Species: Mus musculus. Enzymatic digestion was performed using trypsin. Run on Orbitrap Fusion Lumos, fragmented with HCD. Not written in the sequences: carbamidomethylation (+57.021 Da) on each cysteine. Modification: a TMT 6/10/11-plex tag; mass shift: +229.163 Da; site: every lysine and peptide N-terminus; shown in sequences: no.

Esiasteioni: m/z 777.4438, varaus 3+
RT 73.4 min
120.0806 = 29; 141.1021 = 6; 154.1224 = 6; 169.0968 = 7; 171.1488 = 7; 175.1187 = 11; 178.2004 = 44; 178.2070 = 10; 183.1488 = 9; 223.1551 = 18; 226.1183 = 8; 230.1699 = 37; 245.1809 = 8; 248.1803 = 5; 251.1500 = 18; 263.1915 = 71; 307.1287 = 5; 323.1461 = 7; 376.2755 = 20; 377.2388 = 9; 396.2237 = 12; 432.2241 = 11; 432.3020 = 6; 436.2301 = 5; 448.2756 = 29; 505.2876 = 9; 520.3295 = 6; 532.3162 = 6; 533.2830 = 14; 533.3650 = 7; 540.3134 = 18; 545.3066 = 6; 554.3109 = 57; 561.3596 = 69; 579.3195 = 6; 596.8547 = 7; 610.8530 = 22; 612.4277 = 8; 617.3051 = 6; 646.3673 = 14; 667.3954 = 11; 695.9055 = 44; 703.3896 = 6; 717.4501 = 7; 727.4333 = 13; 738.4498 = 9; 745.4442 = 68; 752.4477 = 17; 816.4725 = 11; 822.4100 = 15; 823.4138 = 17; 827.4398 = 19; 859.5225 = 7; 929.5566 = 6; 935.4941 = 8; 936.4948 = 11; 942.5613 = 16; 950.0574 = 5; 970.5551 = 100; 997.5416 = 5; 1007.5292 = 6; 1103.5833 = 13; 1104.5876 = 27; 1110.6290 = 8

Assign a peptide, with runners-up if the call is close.
FALPSPQHILGLPIGQHIY (high)

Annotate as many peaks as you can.
120.0806: imm(F), 223.1551: int HI-28, 226.1183: int PQ, 230.1699: whole tag, 251.1500: int HI, 323.1461: int GQH, 377.2388: b1, 396.2237: int PIGQ, 432.2241: y3, 436.2301: int IGQH, 448.2756: b2, 533.2830: int PIGQH, 533.3650: a3, 545.3066: b8-18^2+, 554.3109: b8^2+, 561.3596: b3, 610.8530: b9^2+, 617.3051: y5, 646.3673: int PQHILG, 667.3954: b10^2+, 695.9055: b11^2+, 717.4501: a5, 727.4333: b5-18, 745.4442: b5, 752.4477: b12^2+, 827.4398: y7, 942.5613: a7, 950.0574: b16^2+, 970.5551: b7, 997.5416: y9, 1110.6290: y10

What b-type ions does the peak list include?
b1, b2, b3, b5, b7, b8, b9, b10, b11, b12 and b16.